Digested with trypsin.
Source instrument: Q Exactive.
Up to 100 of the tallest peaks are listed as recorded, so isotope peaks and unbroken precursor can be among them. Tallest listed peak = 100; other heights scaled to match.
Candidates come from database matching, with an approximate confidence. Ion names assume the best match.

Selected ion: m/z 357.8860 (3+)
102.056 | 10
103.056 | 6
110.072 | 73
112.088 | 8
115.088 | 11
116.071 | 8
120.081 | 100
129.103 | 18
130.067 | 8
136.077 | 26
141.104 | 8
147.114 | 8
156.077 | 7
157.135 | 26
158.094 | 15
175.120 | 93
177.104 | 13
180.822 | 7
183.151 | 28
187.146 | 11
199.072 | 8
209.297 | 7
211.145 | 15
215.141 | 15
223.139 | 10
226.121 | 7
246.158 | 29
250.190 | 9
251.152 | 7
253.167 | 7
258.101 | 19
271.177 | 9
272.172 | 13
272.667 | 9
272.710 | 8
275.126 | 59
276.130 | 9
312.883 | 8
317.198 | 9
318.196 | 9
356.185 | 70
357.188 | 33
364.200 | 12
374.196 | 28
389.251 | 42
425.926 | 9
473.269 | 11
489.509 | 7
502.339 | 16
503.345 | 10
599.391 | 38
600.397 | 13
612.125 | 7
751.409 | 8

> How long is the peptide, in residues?
The peptide has 9 residues.

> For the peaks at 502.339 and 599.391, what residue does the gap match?
The peaks are 97.052 apart, matching proline (P) with residue mass 97.053.

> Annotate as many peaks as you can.
175.120 (y1), 389.251 (y3), 502.339 (y4), 599.391 (y5), 275.126 (b2), 374.196 (b3), 473.269 (b4), 158.094 (y1-NH3), 271.177 (y2-NH3), 356.185 (b3-H2O), 183.151 (int PI-CO), 187.146 (int IT-CO), 211.145 (int PI), 215.141 (int IT), 110.072 (imm(H)), 112.088 (imm(R-NH3)), 276.130 (b2 isotope), 357.188 (b3-H2O isotope), 503.345 (y4 isotope), 600.397 (y5 isotope)

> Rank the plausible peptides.
HHVVPITLR
Certainty: 0.99
Could also be: n/a

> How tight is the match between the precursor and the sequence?
The calculated m/z equals 357.8856; accordingly, the error equals +1.2 ppm.

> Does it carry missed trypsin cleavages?
None.

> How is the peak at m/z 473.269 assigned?
The peak at m/z 473.269 is assigned to b4, which represents the first 4 residues (HHVV), charge 1+.